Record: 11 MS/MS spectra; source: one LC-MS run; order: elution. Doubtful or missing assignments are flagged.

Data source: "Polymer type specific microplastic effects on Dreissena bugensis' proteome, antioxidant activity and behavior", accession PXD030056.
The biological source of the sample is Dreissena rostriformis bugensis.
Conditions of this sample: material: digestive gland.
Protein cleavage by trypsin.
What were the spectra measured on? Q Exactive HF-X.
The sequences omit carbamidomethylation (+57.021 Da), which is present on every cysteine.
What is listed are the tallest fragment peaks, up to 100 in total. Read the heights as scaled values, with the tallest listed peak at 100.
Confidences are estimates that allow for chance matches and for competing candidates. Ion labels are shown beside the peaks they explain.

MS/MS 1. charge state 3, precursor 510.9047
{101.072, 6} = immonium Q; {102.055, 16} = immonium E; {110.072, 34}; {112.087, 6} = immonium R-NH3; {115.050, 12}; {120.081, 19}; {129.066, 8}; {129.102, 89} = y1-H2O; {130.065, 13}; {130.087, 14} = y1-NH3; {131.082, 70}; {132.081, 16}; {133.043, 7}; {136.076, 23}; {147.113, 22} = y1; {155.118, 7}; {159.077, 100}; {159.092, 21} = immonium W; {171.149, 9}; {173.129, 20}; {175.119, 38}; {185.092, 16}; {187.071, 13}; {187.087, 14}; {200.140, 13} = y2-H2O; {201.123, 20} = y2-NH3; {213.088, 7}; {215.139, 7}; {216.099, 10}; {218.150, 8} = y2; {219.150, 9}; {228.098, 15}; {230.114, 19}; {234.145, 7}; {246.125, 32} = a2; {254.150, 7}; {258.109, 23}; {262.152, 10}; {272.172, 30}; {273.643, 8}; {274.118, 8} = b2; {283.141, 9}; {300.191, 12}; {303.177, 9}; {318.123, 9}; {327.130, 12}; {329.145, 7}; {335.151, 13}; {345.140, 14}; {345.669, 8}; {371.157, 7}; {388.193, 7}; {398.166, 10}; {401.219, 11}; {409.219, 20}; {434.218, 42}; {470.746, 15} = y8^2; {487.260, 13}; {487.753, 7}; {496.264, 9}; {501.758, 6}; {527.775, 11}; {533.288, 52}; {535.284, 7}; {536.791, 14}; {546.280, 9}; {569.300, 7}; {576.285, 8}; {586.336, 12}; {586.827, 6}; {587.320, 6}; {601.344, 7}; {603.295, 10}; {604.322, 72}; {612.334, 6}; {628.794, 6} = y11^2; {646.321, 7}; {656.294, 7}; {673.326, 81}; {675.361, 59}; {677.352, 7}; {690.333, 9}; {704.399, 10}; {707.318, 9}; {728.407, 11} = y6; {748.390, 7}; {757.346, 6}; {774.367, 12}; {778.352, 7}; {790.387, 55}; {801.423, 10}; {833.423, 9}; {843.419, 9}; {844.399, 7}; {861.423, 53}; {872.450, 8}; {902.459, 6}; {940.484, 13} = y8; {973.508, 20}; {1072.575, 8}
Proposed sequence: SWSDNPDQRPEAK as its M+1 isotope (prob. 0.90)

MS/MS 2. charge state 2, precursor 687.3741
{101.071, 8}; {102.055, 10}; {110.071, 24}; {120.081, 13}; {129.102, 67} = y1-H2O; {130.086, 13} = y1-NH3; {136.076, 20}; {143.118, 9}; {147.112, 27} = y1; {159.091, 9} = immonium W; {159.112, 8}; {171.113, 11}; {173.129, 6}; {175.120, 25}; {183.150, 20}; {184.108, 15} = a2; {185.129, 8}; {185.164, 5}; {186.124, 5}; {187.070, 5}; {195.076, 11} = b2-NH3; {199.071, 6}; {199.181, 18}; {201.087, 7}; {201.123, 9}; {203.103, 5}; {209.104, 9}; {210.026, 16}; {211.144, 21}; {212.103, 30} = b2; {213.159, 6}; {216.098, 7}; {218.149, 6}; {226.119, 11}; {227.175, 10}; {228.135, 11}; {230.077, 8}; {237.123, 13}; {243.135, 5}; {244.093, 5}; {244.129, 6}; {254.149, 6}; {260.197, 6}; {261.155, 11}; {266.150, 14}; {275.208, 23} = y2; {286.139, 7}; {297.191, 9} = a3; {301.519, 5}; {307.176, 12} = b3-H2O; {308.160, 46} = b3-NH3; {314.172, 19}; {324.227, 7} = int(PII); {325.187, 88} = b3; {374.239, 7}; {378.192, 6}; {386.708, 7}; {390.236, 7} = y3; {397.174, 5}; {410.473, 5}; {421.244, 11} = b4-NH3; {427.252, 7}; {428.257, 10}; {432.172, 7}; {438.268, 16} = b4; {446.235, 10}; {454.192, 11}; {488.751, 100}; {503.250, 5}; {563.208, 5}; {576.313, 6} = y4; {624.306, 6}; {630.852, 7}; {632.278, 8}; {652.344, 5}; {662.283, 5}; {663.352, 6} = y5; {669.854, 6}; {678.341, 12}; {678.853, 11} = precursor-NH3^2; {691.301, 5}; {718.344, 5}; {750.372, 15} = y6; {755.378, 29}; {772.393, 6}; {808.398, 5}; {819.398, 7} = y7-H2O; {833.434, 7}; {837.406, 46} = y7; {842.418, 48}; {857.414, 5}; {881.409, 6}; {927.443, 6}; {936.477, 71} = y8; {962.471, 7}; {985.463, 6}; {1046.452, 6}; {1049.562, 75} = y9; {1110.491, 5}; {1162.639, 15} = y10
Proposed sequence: NPIIVSSSWDKK (prob. 0.99)

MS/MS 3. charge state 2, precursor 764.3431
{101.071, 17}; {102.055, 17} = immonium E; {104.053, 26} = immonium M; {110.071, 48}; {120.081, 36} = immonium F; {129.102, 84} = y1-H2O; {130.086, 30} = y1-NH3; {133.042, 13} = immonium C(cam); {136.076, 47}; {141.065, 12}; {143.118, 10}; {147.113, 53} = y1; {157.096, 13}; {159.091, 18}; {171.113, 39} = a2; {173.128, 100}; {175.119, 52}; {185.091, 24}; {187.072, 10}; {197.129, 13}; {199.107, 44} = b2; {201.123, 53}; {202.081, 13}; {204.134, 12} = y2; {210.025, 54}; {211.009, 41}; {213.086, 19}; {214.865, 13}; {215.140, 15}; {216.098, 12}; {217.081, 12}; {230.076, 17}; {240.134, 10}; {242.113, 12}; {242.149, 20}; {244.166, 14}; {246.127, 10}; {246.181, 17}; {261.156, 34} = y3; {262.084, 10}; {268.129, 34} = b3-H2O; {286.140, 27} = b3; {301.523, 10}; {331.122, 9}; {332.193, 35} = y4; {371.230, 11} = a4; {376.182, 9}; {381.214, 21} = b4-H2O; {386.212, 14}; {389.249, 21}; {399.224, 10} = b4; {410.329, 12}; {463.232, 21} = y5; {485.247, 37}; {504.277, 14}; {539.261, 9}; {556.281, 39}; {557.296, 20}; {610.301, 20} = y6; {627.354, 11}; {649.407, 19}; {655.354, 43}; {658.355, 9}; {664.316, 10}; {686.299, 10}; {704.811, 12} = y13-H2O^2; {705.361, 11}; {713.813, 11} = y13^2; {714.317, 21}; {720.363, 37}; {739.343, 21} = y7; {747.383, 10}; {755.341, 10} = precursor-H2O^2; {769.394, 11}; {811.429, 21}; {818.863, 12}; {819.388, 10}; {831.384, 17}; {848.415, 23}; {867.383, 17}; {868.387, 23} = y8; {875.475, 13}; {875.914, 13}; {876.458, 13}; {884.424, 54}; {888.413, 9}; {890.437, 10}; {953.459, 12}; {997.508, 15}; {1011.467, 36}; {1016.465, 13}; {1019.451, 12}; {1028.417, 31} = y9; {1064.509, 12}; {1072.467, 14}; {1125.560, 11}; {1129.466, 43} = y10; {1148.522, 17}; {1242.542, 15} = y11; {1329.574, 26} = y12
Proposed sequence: TPSLTCEEFMAGGK (prob. 0.99)

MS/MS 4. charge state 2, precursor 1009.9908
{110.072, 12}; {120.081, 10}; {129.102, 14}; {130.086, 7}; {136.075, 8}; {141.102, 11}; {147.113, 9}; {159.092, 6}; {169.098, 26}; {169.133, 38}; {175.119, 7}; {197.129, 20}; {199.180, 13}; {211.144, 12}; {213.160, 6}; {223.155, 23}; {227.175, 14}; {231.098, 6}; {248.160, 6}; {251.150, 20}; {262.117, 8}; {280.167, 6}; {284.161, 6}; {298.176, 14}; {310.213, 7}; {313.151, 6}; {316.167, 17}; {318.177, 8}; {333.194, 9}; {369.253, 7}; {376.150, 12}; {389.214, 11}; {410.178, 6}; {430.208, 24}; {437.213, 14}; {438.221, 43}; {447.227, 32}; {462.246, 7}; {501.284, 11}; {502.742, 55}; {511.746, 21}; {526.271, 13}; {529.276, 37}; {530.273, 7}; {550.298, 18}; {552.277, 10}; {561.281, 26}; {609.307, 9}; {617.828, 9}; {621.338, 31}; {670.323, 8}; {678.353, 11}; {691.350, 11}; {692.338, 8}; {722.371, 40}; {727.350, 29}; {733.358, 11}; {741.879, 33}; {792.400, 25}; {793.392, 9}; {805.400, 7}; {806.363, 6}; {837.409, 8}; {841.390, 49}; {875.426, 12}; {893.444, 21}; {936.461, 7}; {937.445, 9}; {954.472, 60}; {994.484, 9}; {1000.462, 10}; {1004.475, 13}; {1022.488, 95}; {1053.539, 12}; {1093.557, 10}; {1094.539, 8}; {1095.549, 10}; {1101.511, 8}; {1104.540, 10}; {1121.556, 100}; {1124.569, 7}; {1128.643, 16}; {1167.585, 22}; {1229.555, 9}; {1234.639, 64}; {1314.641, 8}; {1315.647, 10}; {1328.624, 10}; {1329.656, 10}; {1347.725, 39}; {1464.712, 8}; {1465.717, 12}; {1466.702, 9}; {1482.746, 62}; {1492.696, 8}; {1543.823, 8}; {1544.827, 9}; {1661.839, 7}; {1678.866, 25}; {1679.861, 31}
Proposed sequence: unknown

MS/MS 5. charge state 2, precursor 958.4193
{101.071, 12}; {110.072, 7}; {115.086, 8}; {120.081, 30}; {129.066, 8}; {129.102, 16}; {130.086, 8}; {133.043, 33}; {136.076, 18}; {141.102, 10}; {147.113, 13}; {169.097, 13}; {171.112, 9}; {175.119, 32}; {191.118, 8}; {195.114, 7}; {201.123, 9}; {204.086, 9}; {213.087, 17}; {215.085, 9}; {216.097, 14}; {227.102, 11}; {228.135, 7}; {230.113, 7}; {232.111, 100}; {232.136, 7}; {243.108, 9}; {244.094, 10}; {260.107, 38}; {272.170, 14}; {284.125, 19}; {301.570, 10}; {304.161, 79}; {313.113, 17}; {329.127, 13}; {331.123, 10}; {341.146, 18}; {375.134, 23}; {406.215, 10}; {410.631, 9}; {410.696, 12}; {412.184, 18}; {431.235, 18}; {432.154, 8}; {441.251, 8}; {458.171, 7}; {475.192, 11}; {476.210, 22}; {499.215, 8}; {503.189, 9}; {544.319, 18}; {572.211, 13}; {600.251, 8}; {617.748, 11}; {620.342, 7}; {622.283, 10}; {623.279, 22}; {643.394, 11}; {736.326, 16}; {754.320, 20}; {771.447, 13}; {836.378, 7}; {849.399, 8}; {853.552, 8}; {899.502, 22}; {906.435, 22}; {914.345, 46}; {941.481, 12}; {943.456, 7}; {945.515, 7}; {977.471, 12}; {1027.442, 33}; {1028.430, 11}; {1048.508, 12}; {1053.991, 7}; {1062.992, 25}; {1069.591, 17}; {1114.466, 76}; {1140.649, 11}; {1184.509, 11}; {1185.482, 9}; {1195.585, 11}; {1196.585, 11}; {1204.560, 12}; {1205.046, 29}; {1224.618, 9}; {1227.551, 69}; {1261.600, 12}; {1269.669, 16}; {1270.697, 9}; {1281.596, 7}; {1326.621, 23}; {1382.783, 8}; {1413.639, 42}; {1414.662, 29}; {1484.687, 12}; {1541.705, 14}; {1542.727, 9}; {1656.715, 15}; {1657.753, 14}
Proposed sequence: no peptide assigned

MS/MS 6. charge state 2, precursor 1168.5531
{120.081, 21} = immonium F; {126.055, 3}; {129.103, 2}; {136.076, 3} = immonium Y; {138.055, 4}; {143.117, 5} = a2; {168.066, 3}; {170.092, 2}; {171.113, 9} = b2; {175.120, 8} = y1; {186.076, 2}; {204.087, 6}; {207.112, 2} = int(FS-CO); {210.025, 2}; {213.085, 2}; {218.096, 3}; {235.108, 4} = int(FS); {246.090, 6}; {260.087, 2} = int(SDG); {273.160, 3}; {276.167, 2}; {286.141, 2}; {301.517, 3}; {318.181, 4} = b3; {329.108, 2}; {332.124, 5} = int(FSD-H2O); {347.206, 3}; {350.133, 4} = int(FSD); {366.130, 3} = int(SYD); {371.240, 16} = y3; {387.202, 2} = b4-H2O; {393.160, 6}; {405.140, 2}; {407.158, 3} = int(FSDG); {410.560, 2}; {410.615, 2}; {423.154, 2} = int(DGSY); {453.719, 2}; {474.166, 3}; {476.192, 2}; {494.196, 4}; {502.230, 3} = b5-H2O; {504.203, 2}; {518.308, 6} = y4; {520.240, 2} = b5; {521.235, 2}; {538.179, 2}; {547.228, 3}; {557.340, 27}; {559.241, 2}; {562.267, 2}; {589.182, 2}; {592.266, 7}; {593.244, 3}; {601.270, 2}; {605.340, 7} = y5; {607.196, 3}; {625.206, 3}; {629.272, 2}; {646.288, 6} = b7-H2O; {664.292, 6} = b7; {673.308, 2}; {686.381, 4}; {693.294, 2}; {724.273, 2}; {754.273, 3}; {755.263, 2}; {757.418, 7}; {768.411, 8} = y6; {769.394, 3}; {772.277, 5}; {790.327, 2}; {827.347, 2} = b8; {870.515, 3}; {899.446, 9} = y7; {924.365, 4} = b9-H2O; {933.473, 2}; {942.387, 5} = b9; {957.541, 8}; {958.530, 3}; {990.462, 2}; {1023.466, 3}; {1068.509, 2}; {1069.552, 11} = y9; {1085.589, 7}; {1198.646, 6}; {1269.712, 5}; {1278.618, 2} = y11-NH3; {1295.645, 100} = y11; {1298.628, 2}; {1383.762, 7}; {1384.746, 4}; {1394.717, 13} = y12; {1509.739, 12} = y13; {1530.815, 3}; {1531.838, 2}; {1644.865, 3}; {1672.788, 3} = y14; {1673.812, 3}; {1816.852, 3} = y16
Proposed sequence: AVFSDGSYDVPEGLMYSFPVR (prob. 0.99)

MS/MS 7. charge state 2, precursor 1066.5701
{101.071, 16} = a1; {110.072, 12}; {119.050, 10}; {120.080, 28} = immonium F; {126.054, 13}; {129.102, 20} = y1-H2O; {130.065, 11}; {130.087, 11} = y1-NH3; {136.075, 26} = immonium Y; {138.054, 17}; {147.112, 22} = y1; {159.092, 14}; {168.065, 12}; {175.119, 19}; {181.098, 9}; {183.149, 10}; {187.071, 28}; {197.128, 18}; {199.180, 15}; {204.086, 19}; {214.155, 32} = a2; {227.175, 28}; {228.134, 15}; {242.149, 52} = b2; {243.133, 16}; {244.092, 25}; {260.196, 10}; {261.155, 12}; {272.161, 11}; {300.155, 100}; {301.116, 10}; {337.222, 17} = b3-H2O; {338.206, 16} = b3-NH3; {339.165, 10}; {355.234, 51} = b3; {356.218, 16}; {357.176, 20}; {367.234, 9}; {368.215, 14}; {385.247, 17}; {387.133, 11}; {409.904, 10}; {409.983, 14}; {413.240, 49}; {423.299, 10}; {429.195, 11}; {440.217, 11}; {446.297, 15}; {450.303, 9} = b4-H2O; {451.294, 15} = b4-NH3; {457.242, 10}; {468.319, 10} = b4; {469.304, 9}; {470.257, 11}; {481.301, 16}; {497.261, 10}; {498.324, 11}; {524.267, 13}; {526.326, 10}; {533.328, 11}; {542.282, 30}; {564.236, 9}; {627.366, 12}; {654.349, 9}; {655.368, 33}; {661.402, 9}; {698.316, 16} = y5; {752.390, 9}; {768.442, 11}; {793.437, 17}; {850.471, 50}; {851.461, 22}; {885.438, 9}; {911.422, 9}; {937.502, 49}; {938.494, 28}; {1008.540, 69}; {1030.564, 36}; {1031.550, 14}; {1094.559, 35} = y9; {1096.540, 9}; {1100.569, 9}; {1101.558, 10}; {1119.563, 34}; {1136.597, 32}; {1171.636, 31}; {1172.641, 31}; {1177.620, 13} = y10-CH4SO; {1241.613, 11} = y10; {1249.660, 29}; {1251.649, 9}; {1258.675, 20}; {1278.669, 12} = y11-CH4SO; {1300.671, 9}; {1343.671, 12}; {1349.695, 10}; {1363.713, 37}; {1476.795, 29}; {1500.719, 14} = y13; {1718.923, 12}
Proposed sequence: QILLYSATFPLSVEQFM[Oxidation]K as its M+1 isotope (prob. 0.80)

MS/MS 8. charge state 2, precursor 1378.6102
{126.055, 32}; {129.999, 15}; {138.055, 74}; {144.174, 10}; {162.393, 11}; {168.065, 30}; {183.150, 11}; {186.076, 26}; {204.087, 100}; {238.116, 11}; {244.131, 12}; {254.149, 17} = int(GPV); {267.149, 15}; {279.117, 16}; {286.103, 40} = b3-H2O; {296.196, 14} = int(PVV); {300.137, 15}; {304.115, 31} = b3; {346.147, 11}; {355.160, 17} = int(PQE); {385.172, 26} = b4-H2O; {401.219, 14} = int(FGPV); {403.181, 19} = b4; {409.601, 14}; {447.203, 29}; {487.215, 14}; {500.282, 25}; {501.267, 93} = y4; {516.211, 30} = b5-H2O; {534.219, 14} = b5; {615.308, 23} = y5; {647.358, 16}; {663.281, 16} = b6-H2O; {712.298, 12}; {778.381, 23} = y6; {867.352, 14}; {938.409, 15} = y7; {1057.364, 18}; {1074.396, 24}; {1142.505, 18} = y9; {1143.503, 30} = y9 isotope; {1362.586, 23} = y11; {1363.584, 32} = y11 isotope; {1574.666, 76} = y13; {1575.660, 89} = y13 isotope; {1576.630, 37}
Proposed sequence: SESVMFFGPVVPDGYGFCYNPQEK as its M+2 isotope (prob. 0.90)

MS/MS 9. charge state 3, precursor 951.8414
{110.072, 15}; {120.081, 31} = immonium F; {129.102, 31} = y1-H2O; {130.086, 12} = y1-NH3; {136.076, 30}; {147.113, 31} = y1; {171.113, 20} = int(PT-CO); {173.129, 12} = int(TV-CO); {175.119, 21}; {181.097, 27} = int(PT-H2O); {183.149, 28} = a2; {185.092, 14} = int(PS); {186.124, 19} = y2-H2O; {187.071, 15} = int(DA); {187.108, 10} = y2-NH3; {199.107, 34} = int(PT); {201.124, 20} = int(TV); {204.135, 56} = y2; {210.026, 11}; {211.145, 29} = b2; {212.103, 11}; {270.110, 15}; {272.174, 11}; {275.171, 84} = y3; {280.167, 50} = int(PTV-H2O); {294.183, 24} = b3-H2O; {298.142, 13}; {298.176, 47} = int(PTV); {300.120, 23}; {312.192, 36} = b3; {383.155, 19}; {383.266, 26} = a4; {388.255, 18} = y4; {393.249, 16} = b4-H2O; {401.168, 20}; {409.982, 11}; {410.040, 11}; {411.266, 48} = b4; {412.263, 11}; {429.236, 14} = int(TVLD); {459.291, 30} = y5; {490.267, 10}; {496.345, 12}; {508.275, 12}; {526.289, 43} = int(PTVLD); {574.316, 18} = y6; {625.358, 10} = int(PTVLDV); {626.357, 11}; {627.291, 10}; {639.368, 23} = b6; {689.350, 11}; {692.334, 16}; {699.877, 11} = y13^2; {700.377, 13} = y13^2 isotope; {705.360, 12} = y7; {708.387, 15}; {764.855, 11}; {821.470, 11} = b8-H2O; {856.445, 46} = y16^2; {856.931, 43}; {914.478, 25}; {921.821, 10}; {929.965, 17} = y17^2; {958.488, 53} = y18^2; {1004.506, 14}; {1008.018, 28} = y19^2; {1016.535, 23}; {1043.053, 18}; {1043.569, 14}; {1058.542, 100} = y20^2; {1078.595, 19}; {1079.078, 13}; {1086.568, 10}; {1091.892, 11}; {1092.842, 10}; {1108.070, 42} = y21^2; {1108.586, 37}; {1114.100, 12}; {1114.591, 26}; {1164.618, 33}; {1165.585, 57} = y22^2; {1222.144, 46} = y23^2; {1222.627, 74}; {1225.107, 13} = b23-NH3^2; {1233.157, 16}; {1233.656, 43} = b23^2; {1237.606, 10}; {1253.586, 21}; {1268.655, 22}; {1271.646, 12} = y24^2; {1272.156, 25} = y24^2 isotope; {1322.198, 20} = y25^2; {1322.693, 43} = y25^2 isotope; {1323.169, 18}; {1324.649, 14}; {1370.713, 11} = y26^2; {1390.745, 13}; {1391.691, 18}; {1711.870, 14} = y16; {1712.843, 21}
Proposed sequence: IPTVLDVTVGFPTDRPE[Methyl]PSLMDAIAGK (prob. 0.35); or IPTVLDVTVGFPTDR[Methyl]PEPSLMDAIAGK (prob. 0.25); or IPTVLDVTVGFPTD[Methyl]RPEPSLMDAIAGK (prob. 0.10)
Positional isomers that this scan does not fully resolve.

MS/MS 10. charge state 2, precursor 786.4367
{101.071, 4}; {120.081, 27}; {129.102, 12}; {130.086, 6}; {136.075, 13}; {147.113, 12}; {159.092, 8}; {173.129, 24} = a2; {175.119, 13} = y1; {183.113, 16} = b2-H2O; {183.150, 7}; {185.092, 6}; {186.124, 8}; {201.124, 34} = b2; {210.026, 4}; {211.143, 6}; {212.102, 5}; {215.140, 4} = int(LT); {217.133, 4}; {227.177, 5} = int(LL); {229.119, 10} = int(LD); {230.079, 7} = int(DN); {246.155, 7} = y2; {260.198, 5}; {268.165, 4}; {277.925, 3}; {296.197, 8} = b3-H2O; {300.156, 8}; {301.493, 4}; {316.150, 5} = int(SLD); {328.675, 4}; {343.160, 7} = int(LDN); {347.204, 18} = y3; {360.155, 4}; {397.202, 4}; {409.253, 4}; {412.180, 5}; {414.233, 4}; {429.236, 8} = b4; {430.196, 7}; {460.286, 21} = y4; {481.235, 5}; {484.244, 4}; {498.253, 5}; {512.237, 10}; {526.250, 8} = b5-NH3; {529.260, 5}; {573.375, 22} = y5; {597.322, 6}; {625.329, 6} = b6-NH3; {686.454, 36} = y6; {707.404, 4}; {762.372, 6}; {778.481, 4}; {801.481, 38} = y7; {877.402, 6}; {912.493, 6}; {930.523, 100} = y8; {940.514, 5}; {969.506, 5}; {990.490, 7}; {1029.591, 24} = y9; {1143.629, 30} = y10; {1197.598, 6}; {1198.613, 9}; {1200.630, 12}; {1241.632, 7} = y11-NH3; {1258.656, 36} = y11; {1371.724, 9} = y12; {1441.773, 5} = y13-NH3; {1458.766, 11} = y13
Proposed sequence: ISLDNVEDLLLTAR (prob. 0.75)

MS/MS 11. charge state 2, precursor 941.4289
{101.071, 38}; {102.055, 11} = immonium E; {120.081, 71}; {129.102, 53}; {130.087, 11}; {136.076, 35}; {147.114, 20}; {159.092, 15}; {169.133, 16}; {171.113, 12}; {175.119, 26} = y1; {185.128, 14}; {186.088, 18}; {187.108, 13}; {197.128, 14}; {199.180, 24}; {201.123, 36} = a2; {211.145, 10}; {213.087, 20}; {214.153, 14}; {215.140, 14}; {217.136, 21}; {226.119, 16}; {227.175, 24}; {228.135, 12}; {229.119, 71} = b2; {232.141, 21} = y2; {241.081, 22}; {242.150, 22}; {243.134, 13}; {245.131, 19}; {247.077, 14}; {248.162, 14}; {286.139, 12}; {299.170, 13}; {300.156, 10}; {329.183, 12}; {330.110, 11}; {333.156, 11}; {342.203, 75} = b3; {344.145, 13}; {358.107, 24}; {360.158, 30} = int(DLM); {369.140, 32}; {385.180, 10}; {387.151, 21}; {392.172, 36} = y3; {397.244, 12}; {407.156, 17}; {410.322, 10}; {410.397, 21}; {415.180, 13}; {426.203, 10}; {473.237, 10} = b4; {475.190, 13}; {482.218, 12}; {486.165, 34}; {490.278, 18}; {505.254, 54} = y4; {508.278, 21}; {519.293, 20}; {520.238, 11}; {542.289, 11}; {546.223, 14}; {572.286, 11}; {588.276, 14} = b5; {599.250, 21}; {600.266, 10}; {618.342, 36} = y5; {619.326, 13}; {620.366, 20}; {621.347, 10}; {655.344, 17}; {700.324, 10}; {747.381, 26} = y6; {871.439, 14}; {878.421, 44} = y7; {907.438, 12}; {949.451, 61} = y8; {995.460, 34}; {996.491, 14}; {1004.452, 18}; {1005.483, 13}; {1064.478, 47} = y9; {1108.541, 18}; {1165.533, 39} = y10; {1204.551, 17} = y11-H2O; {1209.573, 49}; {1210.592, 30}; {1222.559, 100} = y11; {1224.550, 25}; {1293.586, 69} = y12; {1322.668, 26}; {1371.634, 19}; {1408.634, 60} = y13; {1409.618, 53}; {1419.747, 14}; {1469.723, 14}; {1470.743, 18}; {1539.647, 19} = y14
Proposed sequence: LDLMDAGTDAMEILCGR as its M+1 isotope (prob. 0.99)